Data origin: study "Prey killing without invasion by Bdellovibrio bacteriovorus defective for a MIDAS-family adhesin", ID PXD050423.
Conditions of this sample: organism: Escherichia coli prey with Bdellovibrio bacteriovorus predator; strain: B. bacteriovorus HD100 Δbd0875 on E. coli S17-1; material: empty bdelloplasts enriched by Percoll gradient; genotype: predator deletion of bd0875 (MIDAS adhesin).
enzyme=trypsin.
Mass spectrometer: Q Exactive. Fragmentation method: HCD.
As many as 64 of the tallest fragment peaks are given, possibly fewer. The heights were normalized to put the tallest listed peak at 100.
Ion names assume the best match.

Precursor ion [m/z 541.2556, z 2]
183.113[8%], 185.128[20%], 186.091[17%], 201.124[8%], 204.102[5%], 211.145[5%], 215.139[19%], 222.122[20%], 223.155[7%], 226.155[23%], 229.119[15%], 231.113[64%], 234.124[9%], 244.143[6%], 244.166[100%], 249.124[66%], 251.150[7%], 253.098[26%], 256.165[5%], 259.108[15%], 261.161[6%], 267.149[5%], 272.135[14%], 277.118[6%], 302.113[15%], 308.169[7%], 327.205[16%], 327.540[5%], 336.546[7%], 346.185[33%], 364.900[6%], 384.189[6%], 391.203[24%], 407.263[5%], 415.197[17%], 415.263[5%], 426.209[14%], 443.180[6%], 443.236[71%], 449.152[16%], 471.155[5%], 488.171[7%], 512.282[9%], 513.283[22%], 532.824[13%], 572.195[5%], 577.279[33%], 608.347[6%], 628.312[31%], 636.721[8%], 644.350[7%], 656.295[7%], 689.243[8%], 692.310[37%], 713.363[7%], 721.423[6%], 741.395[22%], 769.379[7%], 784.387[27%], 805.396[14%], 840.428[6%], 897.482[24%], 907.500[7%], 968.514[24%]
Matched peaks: [(244.166, "y2 +PK"), (391.203, "y3 +M(ox)"), (577.279, "y4 +W"), (692.310, "y5 +D"), (805.396, "y6 +L"), (277.118, "b2 +EF"), (226.155, "y2-H2O"), (327.205, "y3-CH4SO"), (513.283, "y4-CH4SO"), (628.312, "y5-CH4SO"), (741.395, "y6-CH4SO"), (259.108, "b2-H2O"), (249.124, "a2"), (415.197, "int(LDW)"), (449.152, "int(DWM(ox))")]
Candidates, best first:
- EFLDWM(ox)PK: 0.99
PTMs: oxidation on M6 | Monoisotopic mass: 1080.4950 Da | Error: +1.5 ppm | Matched intensity: 41% | Bonds covered: 5 of 7 | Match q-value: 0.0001 | Observed mass: 1080.497 Da